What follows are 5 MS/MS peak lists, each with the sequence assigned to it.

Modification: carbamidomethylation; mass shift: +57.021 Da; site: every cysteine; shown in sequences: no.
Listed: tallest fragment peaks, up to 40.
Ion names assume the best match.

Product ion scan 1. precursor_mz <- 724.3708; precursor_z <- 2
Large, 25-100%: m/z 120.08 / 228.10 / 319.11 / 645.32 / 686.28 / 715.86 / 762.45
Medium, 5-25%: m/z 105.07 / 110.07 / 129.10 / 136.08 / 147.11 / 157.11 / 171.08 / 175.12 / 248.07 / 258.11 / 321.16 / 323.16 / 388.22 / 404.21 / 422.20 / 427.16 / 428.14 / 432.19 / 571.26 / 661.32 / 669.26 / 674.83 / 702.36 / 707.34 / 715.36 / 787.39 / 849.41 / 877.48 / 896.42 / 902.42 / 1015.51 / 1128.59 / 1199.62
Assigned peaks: y1 at 175.12, y6 at 762.45, y7 at 877.48, b5 at 571.26, b6 at 686.28, b8 at 896.42, y1-H2O at 157.11, y2-NH3 at 321.16, y3-NH3 at 422.20, b6-NH3 at 669.26, p-H2O++ at 715.36, p-NH3++ at 715.86, Imm-Y at 136.08
Assignment: RQNGDDPLLTYR - 90%
Modified residues: none

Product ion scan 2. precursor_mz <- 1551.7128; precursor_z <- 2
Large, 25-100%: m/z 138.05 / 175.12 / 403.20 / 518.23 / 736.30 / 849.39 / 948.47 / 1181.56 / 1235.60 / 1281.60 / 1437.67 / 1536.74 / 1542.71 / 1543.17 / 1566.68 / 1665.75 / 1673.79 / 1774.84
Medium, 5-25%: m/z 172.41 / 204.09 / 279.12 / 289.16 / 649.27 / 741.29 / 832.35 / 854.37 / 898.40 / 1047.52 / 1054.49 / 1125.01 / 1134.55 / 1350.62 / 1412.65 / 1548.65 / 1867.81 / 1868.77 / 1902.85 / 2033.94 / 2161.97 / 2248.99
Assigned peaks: y1 at 175.12, y2 at 289.16, y3 at 403.20, y4 at 518.23, y5 at 649.27, y6 at 736.30, y7 at 849.39, y8 at 948.47, y9 at 1047.52, y10 at 1134.55, y11 at 1235.60, y12 at 1350.62, y13 at 1437.67, y14 at 1536.74, y15 at 1673.79, y16 at 1774.84, y18 at 2033.94, y19 at 2161.97, y20 at 2248.99, y20++ at 1125.01, y21++ at 1181.56, y23++ at 1281.60, y25++ at 1412.65, b2 at 279.12, b6 at 741.29, b7 at 854.37, b13 at 1566.68, b14 at 1665.75, b16 at 1867.81, y7-NH3 at 832.35, b13-H2O at 1548.65, p-H2O++ at 1542.71, p-NH3++ at 1543.17
Assignment: MFFDAELSQMQTHVSDTSVVLSMDNNR - 90%
Modified residues: none

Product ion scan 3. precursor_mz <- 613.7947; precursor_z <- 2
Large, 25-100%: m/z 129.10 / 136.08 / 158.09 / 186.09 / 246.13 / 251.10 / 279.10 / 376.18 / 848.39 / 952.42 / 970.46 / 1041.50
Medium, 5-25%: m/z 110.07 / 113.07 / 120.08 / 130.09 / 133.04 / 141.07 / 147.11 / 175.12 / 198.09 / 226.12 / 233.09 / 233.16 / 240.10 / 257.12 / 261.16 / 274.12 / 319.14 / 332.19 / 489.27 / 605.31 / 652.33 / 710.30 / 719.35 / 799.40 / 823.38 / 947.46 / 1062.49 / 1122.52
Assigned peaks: y1 at 147.11, y3 at 376.18, y4 at 489.27, y5 at 652.33, y6 at 799.40, y8 at 970.46, y9 at 1041.50, b2 at 186.09, b3 at 257.12, y1-H2O at 129.10, y1-NH3 at 130.09, b3-NH3 at 240.10, a2 at 158.09, int(GNF) at 319.14, Imm-F at 120.08, Imm-Y at 136.08
Assignment: NAAGNFYINDK - 99%
Modified residues: none

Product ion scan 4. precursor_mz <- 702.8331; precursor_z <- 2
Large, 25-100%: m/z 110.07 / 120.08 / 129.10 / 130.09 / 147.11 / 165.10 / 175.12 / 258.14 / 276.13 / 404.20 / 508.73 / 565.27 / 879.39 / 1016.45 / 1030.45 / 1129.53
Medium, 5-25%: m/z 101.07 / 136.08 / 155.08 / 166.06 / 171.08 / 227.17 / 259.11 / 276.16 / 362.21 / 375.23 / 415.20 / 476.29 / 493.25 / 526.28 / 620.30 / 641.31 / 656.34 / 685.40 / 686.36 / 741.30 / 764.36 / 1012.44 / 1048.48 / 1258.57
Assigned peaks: y1 at 147.11, y2 at 276.16, y3 at 375.23, y6 at 764.36, y7 at 879.39, y8 at 1016.45, y8++ at 508.73, y9++ at 565.27, b2 at 276.13, b4 at 526.28, b5 at 641.31, b8 at 1030.45, b9 at 1129.53, b10 at 1258.57, y1-H2O at 129.10, y1-NH3 at 130.09, y2-H2O at 258.14, y10-H2O++ at 620.30, b2-NH3 at 259.11, b8-H2O at 1012.44, Imm-Q at 101.07, Imm-H at 110.07, Imm-F at 120.08
Assignment: FQLHDCTQVEK - 99%
Modified residues: only the fixed ones

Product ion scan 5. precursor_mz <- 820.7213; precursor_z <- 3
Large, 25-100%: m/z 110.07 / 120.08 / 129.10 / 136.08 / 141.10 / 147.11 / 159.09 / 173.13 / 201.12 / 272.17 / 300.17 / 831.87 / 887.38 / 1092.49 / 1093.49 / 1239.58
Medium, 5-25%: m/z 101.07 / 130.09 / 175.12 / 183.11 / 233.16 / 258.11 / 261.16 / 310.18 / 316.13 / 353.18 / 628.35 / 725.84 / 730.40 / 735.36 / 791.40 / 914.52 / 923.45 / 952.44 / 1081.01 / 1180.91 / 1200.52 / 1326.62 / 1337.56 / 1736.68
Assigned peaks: y1 at 147.11, y2 at 310.18, y10 at 1200.52, y11 at 1337.56, y12++ at 725.84, y14++ at 831.87, y16++ at 952.44, y18++ at 1081.01, b2 at 300.17, y1-H2O at 129.10, y1-NH3 at 130.09, y15-NH3++ at 887.38, a2 at 272.17, int(EQ) at 258.11, int(WE) at 316.13, Imm-Q at 101.07, Imm-H at 110.07, Imm-Y at 136.08, Imm-W at 159.09
Assignment: IWEQIQPDLHTNDECVATYK - 90%
Modified residues: only the fixed ones

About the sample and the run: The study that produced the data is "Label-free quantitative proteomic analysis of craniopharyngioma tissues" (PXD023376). Sample origin: Homo sapiens. The protein sample was treated with trypsin for digestion. For these measurements the instrument was Q Exactive Plus and fragmentation was done by HCD.